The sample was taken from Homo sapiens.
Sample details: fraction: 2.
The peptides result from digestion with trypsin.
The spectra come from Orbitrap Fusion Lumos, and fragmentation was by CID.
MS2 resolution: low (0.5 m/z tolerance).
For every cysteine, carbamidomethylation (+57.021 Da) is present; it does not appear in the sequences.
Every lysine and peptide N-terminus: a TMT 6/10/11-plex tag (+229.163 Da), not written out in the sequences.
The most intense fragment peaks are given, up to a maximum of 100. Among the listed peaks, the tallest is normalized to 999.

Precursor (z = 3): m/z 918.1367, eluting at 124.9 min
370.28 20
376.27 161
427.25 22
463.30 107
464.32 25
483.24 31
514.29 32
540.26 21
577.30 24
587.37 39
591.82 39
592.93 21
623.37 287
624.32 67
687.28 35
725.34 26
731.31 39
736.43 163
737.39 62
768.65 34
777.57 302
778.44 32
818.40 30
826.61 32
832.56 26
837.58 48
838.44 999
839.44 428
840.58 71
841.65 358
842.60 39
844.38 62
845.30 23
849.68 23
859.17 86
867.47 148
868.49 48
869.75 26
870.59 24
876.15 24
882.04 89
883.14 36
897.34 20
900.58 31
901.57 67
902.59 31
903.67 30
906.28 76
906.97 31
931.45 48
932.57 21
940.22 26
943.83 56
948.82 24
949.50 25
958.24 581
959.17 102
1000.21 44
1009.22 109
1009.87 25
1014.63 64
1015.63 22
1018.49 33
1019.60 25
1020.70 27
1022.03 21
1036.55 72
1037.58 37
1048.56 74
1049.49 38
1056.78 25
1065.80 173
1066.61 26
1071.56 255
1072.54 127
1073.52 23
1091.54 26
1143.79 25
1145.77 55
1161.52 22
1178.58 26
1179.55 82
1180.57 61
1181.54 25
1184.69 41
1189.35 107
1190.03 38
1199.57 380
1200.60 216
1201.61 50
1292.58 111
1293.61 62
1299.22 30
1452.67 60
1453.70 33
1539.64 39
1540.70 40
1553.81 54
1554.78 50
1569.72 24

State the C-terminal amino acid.
Lysine, K.

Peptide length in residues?
Length: 20 residues.

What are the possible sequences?
AYCTIPTYPSGQIGFMLCSK
Confidence in the match: near certain

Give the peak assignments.
376.27 (y1) | 463.30 (y2) | 623.37 (y3) | 725.34 (b4) | 736.43 (y4) | 737.39 (y4+i) | 777.57 (y12²⁺) | 838.44 (b5) | 839.44 (b5+i) | 841.65 (b13²⁺) | 859.17 (y13²⁺) | 867.47 (y5) | 868.49 (y5+i) | 958.24 (y15²⁺) | 1009.22 (b16²⁺) | 1018.49 (b7-H2O) | 1019.60 (b7-H2O+i) | 1036.55 (b7) | 1037.58 (b7+i) | 1065.80 (b17²⁺) | 1071.56 (y7) | 1072.54 (y7+i) | 1184.69 (y8) | 1189.35 (b19²⁺) | 1199.57 (b8) | 1200.60 (b8+i) | 1553.81 (y12) | 1554.78 (y12+i)

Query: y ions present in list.
y1, y2, y3, y4, y5, y7, y8, y12, y13 and y15.

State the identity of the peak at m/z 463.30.
The signal at m/z 463.30 corresponds to y2, namely the last 2 residues (SK), charge 1+.

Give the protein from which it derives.
Spermidine synthase (SRM, P19623), residues 234 to 253.